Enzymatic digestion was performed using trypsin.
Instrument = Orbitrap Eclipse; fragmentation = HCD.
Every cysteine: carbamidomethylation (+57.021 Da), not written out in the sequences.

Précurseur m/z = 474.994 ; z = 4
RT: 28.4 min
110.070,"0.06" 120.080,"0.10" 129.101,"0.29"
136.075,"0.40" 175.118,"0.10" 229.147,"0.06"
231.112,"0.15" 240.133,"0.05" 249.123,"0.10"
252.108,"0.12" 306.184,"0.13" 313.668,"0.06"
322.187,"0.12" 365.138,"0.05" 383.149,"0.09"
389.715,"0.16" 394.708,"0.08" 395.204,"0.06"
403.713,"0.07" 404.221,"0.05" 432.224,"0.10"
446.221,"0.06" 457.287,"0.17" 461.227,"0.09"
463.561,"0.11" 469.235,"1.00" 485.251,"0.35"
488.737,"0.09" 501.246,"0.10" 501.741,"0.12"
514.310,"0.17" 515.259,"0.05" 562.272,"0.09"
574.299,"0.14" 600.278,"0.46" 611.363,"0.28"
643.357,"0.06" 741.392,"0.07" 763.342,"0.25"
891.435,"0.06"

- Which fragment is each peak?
  175.118 y1, 457.287 y4, 229.147 y4(2+), 514.310 y5, 611.363 y6, 306.184 y6(2+), 252.108 b2, 383.149 b3, 488.737 b9(2+), 562.272 b10(2+), 365.138 b3-H2O, 110.070 imm(H), 120.080 imm(F), 136.075 imm(Y)

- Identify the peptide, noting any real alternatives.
  HNMPGPKVDFYPGPGKR
Estimated probability: 99%
Probably co-isolated: EFKQKYDYFR, charge 3, m/z 475.24; its peaks: 322.187 y2, 485.251 y3, 600.278 y4, 763.342 y5, 891.435 y6